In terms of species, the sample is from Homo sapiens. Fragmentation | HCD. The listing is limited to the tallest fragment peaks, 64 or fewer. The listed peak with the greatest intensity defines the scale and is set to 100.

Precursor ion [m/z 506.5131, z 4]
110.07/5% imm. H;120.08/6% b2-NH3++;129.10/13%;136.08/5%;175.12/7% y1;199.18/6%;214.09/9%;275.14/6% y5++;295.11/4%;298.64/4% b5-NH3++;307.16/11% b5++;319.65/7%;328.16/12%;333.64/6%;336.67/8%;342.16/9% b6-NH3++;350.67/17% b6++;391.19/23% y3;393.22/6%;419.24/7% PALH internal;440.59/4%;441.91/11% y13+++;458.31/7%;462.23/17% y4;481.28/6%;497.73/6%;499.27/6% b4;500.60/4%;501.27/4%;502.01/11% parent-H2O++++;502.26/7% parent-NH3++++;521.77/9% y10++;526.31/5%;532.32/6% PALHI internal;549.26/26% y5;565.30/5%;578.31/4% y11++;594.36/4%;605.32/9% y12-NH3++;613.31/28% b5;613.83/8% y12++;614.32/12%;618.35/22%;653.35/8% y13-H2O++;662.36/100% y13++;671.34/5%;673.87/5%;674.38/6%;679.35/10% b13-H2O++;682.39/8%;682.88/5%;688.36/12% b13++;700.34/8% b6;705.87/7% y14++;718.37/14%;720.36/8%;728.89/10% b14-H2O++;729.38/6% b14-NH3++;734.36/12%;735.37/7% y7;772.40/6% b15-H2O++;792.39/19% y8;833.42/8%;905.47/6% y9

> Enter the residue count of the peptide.
The peptide is 19 residues long.

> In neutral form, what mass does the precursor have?
Using (m/z − 1.00728) × 4, the mass is 2022.023 Da.

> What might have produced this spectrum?
VRENNSPALHIGSVSATDR
Conf.: 99%

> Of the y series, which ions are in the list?
y1, y3, y4, y5, y7, y8, y9, y10, y11, y12, y13 and y14.